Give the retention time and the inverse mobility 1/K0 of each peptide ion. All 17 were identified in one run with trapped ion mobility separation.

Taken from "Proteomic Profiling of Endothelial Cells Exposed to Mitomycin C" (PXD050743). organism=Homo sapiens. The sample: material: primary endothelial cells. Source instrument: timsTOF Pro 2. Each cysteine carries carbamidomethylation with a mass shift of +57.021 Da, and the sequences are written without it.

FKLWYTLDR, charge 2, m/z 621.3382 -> 1/K0 0.961, RT 41.3 min
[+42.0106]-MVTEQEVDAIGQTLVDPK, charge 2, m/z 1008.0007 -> 1/K0 1.314, RT 60.7 min
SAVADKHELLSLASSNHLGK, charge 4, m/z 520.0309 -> 1/K0 0.863, RT 25.7 min
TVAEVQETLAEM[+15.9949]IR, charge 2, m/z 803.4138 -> 1/K0 1.069, RT 51.1 min
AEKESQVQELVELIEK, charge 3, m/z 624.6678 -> 1/K0 0.822, RT 53.0 min
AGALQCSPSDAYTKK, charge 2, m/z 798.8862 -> 1/K0 1.072, RT 11.2 min
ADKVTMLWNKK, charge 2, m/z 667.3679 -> 1/K0 1.014, RT 18.2 min
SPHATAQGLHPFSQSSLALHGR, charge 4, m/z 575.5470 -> 1/K0 0.895, RT 22.8 min
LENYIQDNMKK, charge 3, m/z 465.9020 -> 1/K0 0.760, RT 17.2 min
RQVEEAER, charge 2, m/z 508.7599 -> 1/K0 0.848, RT 5.1 min
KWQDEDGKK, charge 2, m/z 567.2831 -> 1/K0 0.864, RT 4.3 min
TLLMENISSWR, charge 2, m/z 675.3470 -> 1/K0 0.965, RT 46.6 min
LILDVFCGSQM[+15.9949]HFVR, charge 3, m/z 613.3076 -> 1/K0 0.892, RT 48.6 min
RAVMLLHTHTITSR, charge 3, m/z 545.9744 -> 1/K0 0.861, RT 14.8 min
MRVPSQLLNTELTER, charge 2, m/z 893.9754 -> 1/K0 1.149, RT 37.1 min
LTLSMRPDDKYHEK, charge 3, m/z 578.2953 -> 1/K0 0.854, RT 15.5 min
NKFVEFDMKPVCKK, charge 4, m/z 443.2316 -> 1/K0 0.761, RT 20.6 min